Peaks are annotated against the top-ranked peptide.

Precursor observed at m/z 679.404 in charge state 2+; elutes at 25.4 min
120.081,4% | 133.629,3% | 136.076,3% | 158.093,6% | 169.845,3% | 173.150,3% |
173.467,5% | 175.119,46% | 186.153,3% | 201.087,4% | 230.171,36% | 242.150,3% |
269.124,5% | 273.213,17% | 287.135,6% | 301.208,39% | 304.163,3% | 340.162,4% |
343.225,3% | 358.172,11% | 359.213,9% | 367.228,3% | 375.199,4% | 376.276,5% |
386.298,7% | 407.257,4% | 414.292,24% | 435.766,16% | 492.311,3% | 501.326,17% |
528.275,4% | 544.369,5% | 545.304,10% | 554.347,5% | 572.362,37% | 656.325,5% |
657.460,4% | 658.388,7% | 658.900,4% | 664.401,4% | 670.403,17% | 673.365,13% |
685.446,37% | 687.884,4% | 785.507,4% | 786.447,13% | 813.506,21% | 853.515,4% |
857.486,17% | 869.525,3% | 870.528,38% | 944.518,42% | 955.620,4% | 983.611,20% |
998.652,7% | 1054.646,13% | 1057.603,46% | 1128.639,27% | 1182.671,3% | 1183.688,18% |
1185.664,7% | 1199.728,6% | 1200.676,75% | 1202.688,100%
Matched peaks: y1 +R at 175.119 | y2 +E at 304.163 | y3 +A at 375.199 | y5 +GL at 545.304 | y6 +Q at 673.365 | y7 +I at 786.447 | y8 +A at 857.486 | y9 +S at 944.518 | y10 +L at 1057.603 | b1 +[TMT6plex]-A at 301.208 | b2 +L at 414.292 | b3 +S at 501.326 | b4 +A at 572.362 | b5 +I at 685.446 | b6 +Q at 813.506 | b7 +G at 870.528 | b8 +L at 983.611 | b9 +A at 1054.646 | b10 +E at 1183.688 | y1-17 at 158.093 | y2-17 at 287.135 | y3-17 at 358.172 | y5-17 at 528.275 | b4-18 at 554.347 | a1 at 273.213 | a2 at 386.298 | a4 at 544.369 | a6 at 785.507 | a8 at 955.620 | p-18^2+ at 670.403 | internal-AE at 201.087 | internal-IQ at 242.150 | intact tag at 230.171
Rank 1: [TMT6plex]-ALSAIQGLAER, secure
Modified residues: a TMT 6/10/11-plex tag on the N-terminus
Calculated monoisotopic mass: 1356.7928 Da
Matched intensity: 64%
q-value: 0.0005
Precursor neutral mass: 1356.793 Da

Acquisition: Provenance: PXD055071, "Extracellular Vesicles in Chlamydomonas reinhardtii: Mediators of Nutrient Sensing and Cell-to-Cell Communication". Species of origin: Chlamydomonas reinhardtii. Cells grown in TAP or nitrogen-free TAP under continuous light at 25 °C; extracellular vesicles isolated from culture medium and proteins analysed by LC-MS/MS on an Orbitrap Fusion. Conditions of this sample: material: extracellular vesicles from culture medium. The digestion used trypsin. The instrument in this experiment was Orbitrap Fusion; ions were fragmented by HCD.